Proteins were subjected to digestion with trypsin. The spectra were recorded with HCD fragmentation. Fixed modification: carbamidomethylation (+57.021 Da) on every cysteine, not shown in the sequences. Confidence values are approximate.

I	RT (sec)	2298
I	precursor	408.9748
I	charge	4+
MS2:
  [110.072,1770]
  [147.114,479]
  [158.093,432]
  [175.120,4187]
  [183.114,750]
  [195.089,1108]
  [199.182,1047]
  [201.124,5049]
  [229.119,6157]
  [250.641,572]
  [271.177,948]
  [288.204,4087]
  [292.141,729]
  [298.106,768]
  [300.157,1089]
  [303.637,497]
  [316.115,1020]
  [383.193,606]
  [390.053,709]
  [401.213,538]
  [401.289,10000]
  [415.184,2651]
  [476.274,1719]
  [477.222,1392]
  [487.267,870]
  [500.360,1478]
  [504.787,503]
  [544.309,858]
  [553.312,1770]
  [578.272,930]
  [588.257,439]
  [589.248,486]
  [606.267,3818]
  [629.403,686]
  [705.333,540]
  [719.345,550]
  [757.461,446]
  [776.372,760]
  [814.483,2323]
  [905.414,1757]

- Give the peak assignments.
  110.072 imm H | 158.093 y1-NH3 | 175.120 y1 | 195.089 internal-GH | 201.124 a2 | 229.119 b2 | 271.177 y2-NH3 | 288.204 y2 | 292.141 internal-PGH | 298.106 internal-EAD-H2O | 300.157 b3 | 316.115 internal-EAD | 383.193 internal-DIPG | 401.289 y3 | 415.184 b4 | 476.274 y8²⁺ | 477.222 internal-PGHGQ | 500.360 y4 | 504.787 y9²⁺ | 544.309 y10-H2O²⁺ | 553.312 y10²⁺ | 606.267 internal-PGHGQE | 629.403 y5 | 757.461 y6 | 814.483 y7

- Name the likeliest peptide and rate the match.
  VEADIPGHGQEVLIR (prob. 99%)

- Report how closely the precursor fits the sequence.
  That is an error of +4.3 ppm, since the calculated m/z is 408.9731.

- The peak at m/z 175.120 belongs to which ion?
  The peak at m/z 175.120 belongs to y1, i.e. the last residue (R), charge 1+.